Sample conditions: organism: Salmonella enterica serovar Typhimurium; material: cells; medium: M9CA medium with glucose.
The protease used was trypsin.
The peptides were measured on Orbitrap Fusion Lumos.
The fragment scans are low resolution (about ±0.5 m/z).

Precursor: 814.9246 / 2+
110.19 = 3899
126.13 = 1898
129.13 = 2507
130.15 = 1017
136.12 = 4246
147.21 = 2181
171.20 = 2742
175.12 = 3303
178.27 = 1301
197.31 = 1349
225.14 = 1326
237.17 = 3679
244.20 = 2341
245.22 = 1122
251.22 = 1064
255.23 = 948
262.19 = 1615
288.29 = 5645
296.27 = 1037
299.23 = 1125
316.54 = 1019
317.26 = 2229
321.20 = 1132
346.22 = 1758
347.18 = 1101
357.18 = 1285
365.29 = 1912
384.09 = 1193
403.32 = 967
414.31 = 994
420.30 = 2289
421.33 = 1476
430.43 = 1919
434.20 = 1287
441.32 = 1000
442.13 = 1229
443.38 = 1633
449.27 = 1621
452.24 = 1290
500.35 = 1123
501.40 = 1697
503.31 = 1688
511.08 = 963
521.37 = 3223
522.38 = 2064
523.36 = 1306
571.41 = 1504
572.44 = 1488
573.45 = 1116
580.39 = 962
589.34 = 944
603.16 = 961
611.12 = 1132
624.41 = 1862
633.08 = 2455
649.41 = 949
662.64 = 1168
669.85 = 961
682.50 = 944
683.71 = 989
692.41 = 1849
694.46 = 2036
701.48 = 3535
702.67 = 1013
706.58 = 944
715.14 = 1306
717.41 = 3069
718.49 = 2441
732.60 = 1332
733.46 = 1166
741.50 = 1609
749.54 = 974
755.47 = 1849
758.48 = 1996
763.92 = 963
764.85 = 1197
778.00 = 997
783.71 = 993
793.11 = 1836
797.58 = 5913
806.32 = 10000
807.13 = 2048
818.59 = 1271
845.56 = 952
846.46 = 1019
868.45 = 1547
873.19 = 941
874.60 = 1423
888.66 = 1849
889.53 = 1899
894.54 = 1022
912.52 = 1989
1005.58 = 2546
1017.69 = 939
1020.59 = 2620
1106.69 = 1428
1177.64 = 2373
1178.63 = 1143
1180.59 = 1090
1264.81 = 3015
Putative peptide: LNHSATHLMH[+57.0215]AALR
How sure: 0.70
Runners-up: none of these, 0.30
Assignments: 175.12: y1, 288.29: y2, 430.43: y4, 755.47: y6, 868.45: y7, 1106.69: y9, 1177.64: y10, 589.34: y10(2+), 1264.81: y11, 633.08: y11(2+), 701.48: y12(2+), 758.48: y13(2+), 365.29: b3, 452.24: b4, 523.36: b5, 874.60: b8, 434.20: b4-18, 503.31: y8(2+) or b9(2+), 624.41: b6 or y5, 1005.58: y8 or b9, 806.32: parent-18(2+), 110.19: H immonium, 1178.63: y10 13C